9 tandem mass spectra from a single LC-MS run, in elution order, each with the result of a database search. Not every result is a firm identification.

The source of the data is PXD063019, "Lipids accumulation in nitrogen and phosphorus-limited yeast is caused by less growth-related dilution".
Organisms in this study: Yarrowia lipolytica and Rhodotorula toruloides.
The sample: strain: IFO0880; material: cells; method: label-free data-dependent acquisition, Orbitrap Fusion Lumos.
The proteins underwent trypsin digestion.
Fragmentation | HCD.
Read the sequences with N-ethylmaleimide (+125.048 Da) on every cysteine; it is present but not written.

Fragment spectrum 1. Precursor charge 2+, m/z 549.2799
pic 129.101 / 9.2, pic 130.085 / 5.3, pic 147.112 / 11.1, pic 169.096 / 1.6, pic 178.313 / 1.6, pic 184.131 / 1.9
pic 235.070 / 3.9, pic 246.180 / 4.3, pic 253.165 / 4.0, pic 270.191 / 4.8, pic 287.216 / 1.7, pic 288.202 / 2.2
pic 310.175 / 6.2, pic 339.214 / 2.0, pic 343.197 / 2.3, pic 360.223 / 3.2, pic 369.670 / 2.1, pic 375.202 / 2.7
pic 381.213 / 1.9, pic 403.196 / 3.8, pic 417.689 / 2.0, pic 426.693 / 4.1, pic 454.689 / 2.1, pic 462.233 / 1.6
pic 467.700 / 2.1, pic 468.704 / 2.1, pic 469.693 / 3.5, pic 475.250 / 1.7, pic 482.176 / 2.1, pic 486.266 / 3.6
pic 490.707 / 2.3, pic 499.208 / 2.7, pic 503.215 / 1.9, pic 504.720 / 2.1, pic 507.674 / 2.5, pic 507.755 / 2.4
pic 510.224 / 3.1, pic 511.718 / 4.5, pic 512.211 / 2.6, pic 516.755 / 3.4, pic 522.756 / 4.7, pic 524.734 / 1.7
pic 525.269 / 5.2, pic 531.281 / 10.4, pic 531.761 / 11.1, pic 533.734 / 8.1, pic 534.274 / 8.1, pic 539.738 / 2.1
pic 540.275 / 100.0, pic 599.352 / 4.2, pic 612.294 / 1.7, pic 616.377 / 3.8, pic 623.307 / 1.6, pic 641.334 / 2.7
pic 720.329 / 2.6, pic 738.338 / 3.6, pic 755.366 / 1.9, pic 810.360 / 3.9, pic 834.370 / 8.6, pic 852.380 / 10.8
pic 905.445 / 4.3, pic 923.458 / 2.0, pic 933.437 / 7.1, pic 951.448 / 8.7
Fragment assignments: 147.112 -> y1 +K, 246.180 -> y2 +V, 360.223 -> y3 +N, 499.208 -> y4 +D[+23.9581], 612.294 -> y5 +I, 270.191 -> b2 +LR, 486.266 -> b4 +SE, 599.352 -> b5 +I, 738.338 -> b6 +D[+23.9581], 369.670 -> b6 2+, 852.380 -> b7 +N, 426.693 -> b7 2+, 951.448 -> b8 +V, 129.101 -> y1-H2O, 130.085 -> y1-NH3, 343.197 -> y3-NH3, 482.176 -> y4-NH3, 810.360 -> y7-H2O, 253.165 -> b2-NH3, 339.214 -> b3-H2O, 720.329 -> b6-H2O, 834.370 -> b7-H2O, 417.689 -> b7-H2O 2+, 933.437 -> b8-H2O, 540.275 -> prec-H2O 2+
Possible sequences: {"LRSEIDNVK with an aluminium ion in place of three protons (+23.958 Da); the site is not settled": 0.90}

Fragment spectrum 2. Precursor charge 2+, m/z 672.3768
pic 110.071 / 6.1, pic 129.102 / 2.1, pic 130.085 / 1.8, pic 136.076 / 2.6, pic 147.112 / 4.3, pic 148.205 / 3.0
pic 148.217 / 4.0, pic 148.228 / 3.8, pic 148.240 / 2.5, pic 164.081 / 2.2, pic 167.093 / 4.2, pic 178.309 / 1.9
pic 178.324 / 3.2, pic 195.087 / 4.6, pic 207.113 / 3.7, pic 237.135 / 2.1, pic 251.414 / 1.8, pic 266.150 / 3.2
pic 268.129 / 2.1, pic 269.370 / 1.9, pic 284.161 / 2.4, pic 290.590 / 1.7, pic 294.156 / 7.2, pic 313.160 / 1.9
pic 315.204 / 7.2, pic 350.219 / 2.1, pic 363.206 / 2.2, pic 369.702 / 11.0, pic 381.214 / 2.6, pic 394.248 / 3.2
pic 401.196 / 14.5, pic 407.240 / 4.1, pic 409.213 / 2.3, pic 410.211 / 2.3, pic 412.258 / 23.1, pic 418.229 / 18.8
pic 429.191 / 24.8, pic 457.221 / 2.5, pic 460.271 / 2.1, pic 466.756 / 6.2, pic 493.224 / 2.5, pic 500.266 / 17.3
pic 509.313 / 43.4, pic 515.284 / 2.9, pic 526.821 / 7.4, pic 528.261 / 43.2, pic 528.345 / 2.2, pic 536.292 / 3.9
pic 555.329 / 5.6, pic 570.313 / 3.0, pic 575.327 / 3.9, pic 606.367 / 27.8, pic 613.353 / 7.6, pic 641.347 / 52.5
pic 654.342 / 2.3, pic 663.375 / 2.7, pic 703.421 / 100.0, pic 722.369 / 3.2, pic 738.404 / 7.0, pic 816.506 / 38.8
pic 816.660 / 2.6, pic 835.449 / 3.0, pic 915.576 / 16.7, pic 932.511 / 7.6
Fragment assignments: 147.112 -> y1 +K, 315.204 -> y3 +PA, 412.258 -> y4 +P, 509.313 -> y5 +P, 606.367 -> y6 +P, 703.421 -> y7 +P, 816.506 -> y8 +I, 915.576 -> y9 +V, 526.821 -> y10 2+ +H, 555.329 -> y11 2+ +G, 429.191 -> b4, 528.261 -> b5 +V, 641.347 -> b6 +I, 738.404 -> b7 +P, 369.702 -> b7 2+, 835.449 -> b8 +P, 418.229 -> b8 2+, 932.511 -> b9 +P, 466.756 -> b9 2+, 515.284 -> b10 2+ +P, 129.102 -> y1-H2O, 130.085 -> y1-NH3, 394.248 -> y4-H2O, 207.113 -> a2, 401.196 -> a4, 500.266 -> a5, 613.353 -> a6, 663.375 -> prec-H2O 2+, 237.135 -> int. HV, 266.150 -> int. PPA, 294.156 -> int. GHV, 350.219 -> int. HVI, 363.206 -> int. PPPA, 457.221 -> int. YGHV, 110.071 -> imm H, 136.076 -> imm Y
Possible sequences: {"AYGHVIPPPPPAK": 0.99}

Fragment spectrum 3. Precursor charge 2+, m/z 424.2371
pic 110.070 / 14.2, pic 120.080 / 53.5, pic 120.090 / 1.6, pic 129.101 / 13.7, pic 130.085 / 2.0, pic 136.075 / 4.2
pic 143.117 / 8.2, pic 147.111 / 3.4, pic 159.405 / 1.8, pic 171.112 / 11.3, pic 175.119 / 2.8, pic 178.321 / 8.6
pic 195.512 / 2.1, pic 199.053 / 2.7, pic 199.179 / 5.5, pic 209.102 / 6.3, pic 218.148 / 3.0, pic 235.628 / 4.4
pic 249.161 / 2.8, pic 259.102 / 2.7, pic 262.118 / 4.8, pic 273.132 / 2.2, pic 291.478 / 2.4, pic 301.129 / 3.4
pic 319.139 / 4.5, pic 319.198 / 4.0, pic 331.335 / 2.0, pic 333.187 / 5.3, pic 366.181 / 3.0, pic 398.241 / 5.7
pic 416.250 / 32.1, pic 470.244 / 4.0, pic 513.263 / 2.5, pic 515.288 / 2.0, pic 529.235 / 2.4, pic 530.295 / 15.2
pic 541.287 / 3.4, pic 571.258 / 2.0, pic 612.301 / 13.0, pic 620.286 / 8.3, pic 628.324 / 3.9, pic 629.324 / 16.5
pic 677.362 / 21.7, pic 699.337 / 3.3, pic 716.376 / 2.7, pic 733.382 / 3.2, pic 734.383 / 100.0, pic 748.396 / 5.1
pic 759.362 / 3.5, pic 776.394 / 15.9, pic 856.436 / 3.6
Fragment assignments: 147.111 -> y1 +K, 218.148 -> y2 +A, 319.198 -> y3 +T, 416.250 -> y4 +P, 530.295 -> y5 +N, 677.362 -> y6 +F, 734.383 -> y7 +G, 171.112 -> b2 +IG, 129.101 -> y1-H2O, 130.085 -> y1-NH3, 398.241 -> y4-H2O, 513.263 -> y5-NH3, 716.376 -> y7-H2O, 143.117 -> a2, 262.118 -> int. FN, 319.139 -> int. GFN, 120.080 -> imm F
Possible sequences: {"IGFNPTAK": 0.99}

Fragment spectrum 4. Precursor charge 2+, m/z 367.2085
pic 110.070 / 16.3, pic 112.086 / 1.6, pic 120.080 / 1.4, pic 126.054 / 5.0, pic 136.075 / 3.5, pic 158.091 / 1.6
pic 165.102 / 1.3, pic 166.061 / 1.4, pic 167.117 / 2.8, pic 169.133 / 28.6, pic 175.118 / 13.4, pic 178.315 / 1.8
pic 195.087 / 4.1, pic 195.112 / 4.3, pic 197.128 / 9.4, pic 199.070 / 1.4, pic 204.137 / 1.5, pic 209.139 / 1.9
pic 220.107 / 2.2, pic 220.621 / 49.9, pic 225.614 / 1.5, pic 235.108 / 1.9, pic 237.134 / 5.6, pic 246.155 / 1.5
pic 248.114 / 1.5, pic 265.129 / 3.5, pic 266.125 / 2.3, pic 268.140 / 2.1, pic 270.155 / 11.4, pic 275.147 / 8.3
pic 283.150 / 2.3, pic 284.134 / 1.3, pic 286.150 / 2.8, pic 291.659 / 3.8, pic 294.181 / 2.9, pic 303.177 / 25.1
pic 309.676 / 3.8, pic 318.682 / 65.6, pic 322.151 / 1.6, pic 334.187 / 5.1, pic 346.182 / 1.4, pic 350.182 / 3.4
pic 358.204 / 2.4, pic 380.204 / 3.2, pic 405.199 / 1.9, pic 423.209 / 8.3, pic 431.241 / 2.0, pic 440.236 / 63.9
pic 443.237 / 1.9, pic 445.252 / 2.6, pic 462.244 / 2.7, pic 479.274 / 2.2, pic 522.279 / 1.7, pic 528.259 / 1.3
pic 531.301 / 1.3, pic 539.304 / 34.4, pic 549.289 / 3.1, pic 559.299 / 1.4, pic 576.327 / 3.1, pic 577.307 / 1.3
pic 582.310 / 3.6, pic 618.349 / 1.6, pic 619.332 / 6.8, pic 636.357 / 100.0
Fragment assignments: 175.118 -> y1 +R, 246.155 -> y2 +A, 303.177 -> y3 +G, 440.236 -> y4 +H, 220.621 -> y4 2+, 539.304 -> y5 +V, 270.155 -> y5 2+, 636.357 -> y6 +P, 318.682 -> y6 2+, 195.112 -> b2 +PP, 294.181 -> b3 +V, 431.241 -> b4 +H, 559.299 -> b6 +GA, 158.091 -> y1-NH3, 286.150 -> y3-NH3, 423.209 -> y4-NH3, 522.279 -> y5-NH3, 619.332 -> y6-NH3, 167.117 -> a2, 531.301 -> a6, 358.204 -> prec-H2O 2+, 169.133 -> int. PV-CO, 195.087 -> int. HG, 197.128 -> int. PV, 209.139 -> int. VH-CO, 237.134 -> int. VH, 266.125 -> int. HGA, 334.187 -> int. PVH, 462.244 -> int. PVHGA, 110.070 -> imm H, 112.086 -> imm R-NH3
Possible sequences: {"PPVHGAR": 0.99}

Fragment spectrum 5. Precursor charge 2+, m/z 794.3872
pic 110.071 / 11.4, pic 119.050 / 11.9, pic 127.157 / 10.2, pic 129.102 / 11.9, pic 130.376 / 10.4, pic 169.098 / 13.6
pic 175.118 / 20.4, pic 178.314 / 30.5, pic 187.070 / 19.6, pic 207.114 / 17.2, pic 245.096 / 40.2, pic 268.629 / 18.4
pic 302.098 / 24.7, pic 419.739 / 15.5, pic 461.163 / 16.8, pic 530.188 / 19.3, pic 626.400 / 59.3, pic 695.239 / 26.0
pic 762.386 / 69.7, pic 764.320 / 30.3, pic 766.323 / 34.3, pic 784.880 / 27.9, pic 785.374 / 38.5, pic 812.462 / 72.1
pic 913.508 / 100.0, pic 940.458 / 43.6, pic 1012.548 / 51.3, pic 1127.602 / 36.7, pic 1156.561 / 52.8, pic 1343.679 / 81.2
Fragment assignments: 175.118 -> y1 +R, 626.400 -> y5, 812.462 -> y7 +GE, 913.508 -> y8 +T, 1127.602 -> y10 +DV, 1343.679 -> y12 +TD, 245.096 -> b2 +PM[+15.9949], 461.163 -> b4 +TD, 762.386 -> prec-CH4SO 2+, 785.374 -> prec-H2O 2+, 187.070 -> int. GE
Possible sequences: {"PM[+15.9949]TDDVTGEPLIQR": 0.85}

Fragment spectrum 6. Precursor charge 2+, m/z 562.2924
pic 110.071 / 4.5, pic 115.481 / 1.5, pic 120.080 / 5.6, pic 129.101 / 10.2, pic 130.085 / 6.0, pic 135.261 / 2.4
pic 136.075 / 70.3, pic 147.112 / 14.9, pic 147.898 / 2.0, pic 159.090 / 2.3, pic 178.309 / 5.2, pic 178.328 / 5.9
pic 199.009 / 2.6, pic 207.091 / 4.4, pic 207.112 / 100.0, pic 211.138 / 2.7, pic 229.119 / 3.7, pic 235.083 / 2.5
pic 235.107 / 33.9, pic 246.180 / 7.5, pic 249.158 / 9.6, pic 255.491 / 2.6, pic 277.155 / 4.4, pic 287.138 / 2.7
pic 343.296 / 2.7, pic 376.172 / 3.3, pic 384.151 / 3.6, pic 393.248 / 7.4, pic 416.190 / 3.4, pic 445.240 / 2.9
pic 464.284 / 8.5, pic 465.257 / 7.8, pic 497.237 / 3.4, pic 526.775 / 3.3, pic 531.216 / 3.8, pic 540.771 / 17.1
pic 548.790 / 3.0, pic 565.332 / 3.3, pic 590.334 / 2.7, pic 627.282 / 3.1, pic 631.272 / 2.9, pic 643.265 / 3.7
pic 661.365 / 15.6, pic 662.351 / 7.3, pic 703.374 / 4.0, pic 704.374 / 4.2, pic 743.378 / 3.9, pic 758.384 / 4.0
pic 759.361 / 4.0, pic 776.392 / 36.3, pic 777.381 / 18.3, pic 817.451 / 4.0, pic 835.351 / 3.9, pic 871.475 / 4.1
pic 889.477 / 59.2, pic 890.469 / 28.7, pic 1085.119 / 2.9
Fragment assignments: 147.112 -> y1 +K, 246.180 -> y2 +V, 393.248 -> y3 +F, 464.284 -> y4 +A, 565.332 -> y5 +T, 776.392 -> y7 +D[-18.0106]N, 889.477 -> y8 +L, 445.240 -> y8 2+, 526.775 -> y9 2+ +Y, 235.107 -> b2 +AY, 129.101 -> y1-H2O, 130.085 -> y1-NH3, 661.365 -> y6-H2O, 662.351 -> y6-NH3, 758.384 -> y7-H2O, 759.361 -> y7-NH3, 643.265 -> b6-NH3, 207.112 -> a2, 249.158 -> int. YL-CO, 277.155 -> int. YL, 384.151 -> int. D[-18.0106]NTA, 120.080 -> imm F, 136.075 -> imm Y
Possible sequences: {"AYLD[-18.0106]NTAFVK": 0.55, "AYLDNT[-18.0106]AFVK": 0.25}
Positional isomers that this scan does not fully resolve.

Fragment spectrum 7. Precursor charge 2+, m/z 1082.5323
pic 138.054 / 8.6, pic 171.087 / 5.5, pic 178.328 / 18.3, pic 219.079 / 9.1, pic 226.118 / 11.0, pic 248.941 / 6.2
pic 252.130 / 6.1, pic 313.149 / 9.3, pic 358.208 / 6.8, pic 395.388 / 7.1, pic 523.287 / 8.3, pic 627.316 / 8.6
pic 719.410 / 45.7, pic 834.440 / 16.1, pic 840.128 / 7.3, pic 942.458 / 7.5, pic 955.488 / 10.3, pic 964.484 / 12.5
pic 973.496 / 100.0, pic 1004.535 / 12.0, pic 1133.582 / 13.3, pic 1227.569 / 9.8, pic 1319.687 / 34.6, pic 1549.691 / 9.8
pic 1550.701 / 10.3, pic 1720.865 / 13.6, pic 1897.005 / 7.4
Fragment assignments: 523.287 -> y4, 719.410 -> y6 +PV, 834.440 -> y7 +D, 1004.535 -> y9 +AV, 1133.582 -> y10 +E, 1319.687 -> y12 +SV, 1720.865 -> y17, 973.496 -> y19 2+ +PQ, 219.079 -> b2 +AM[+15.9949], 358.208 -> y3-H2O, 964.484 -> y19-H2O 2+, 226.118 -> int. PQ, 313.149 -> int. PQS
Possible sequences: {"AM[+15.9949]PQSGTGVSVEAVDPVFQTK": 0.90}

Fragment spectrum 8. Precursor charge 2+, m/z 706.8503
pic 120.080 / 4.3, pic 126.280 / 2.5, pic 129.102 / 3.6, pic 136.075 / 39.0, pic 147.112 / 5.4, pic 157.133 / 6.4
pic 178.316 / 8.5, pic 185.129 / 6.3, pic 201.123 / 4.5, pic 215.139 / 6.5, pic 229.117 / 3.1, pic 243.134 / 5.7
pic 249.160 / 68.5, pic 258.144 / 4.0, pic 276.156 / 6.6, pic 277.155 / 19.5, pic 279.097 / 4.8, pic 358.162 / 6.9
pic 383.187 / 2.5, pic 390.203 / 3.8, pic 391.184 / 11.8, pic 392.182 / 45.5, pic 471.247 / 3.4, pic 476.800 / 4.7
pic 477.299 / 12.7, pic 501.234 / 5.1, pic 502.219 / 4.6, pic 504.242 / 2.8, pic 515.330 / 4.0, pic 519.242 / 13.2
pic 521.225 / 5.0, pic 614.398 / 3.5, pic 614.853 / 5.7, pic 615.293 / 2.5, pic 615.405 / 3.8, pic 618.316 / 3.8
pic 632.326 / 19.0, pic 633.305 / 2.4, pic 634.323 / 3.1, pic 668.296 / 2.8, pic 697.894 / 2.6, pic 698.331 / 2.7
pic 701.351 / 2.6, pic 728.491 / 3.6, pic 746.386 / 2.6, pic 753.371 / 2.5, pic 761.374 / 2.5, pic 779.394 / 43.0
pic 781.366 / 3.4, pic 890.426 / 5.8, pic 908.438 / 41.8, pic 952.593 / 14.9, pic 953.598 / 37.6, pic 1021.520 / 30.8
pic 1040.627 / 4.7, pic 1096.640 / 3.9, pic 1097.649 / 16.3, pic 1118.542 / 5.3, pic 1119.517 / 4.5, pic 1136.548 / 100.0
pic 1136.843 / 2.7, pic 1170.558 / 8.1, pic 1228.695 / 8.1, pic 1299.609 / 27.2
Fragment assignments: 147.112 -> y1 +K, 276.156 -> y2 +E, 391.184 -> y3 +D, 519.242 -> y4 +Q, 632.326 -> y5 +L, 779.394 -> y6 +F, 390.203 -> y6 2+, 908.438 -> y7 +E, 1021.520 -> y8 +L, 1136.548 -> y9 +D, 1299.609 -> y10 +Y, 277.155 -> b2 +LY, 392.182 -> b3 +D, 129.102 -> y1-H2O, 258.144 -> y2-H2O, 501.234 -> y4-H2O, 502.219 -> y4-NH3, 615.293 -> y5-NH3, 890.426 -> y7-H2O, 1118.542 -> y9-H2O, 249.160 -> a2, 698.331 -> prec-NH3 2+, 201.123 -> int. DL-CO, 215.139 -> int. LE-CO, 229.117 -> int. DL, 243.134 -> int. LE, 279.097 -> int. YD, 358.162 -> int. DLE, 521.225 -> int. YDLE, 120.080 -> imm F, 136.075 -> imm Y
Possible sequences: {"LYDLEFLQDEK": 0.99}

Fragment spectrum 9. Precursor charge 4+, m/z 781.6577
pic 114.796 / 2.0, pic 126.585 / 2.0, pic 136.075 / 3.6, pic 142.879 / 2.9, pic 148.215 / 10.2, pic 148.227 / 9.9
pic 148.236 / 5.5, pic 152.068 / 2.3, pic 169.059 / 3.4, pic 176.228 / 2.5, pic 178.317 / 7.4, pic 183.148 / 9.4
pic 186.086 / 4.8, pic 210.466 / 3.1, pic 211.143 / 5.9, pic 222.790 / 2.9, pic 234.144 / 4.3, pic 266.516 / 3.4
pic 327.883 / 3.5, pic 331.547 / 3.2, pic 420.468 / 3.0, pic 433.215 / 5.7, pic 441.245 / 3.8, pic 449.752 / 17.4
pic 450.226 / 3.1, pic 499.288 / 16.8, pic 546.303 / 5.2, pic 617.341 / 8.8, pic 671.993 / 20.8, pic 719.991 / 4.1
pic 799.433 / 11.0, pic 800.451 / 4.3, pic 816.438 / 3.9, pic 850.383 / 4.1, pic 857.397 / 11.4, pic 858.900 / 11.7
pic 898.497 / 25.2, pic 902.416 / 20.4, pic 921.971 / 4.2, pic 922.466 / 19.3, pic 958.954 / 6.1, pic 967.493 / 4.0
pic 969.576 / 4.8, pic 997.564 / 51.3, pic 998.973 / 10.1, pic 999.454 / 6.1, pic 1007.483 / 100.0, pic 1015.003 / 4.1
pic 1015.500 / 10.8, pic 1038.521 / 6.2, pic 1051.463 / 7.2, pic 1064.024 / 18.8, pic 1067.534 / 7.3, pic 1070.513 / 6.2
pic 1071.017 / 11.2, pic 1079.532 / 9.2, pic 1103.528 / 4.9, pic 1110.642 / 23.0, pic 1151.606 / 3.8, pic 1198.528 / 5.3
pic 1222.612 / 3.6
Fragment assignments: 234.144 -> y2 +SK, 1051.463 -> y10, 1198.528 -> y11 +F, 858.900 -> y16 2+, 902.416 -> y17 2+ +S, 958.954 -> y18 2+ +L, 1007.483 -> y19 2+ +P, 671.993 -> y19 3+, 1064.024 -> y20 2+ +L, 799.433 -> b7, 898.497 -> b8 +V, 449.752 -> b8 2+, 997.564 -> b9 +V, 499.288 -> b9 2+, 1110.642 -> b10 +L, 850.383 -> y16-NH3 2+, 998.973 -> y19-NH3 2+, 441.245 -> b8-NH3 2+, 969.576 -> a9, 183.148 -> int. LP-CO, 211.143 -> int. LP, 136.075 -> imm Y
Possible sequences: {"LTTRPTEVVLPLSPNHGLFGND[-18.0106]GLYSESK": 0.25, "LTTRPTEVVLPLSPNHGLFGNDGLYS[-18.0106]ESK": 0.05, "LTTRPTEVVLPLSPNHGLFGNDGLYSE[-18.0106]SK": 0.05}
Positional isomers that this scan does not fully resolve.